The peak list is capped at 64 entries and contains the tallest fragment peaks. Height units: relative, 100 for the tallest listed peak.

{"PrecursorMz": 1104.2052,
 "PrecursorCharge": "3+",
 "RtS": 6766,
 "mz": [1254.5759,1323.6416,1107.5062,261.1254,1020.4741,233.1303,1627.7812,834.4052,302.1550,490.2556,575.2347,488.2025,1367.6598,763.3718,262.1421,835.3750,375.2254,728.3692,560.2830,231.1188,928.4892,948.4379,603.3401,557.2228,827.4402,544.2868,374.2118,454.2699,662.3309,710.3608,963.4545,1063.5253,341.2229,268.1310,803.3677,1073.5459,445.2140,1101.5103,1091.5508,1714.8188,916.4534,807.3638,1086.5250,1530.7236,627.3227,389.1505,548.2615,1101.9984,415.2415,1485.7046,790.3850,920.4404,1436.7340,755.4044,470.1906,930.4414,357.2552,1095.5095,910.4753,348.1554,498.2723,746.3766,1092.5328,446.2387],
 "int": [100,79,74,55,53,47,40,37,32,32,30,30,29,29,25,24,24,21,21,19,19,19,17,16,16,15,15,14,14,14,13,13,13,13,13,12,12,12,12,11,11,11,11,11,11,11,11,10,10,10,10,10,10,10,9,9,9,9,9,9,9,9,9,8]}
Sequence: LVQPEERPSPQDFSTYLPYFLQDNPSSR (90%)
Chemical formula: C149H220N38O48
Calculated mass: 3309.5942 Da
Precursor mass error: -0.1 ppm
Share of listed intensity explained: 18%
Bonds covered: 8 of 27
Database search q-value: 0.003
Order not fixed by the main ion series: L1-Q3, P4-Y16, P18-Y19, Q22-D23, P25-R28
Interpreted peaks: 341.22 is b3, 446.24 is y4, 560.28 is y5, 662.33 is y11^2, 710.36 is y12-17^2, 803.37 is y7, 916.45 is y8, 1063.53 is y9, 1323.64 is y11, 1367.66 is b23-17^2, 1436.73 is y12, 1485.70 is y25^2
Another precursor seems to contribute: VMALETTVTYPTSSDSPYIFSGEAC(+57.02)LDLDK [z=3] - 231.12 is b2, 262.14 is y2, 302.16 is b3, 375.23 is y3, 415.24 is b4, 490.26 is y4, 544.29 is b5, 603.34 is y5, 746.38 is b7, 763.37 is y6, 834.41 is y7, 963.45 is y8, 1020.47 is y9, 1107.51 is y10, 1254.58 is y11, 1530.72 is y13, 1627.78 is y14, 1714.82 is y15

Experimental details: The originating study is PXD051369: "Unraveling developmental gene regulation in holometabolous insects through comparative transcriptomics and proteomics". Sampled organism(s): Bombyx mori. Sample details: material: whole animal; time: egg, freshly laid (white); stage: egg. The digestion used trypsin. Note that the data were acquired on Orbitrap Exploris 480 with HCD fragmentation.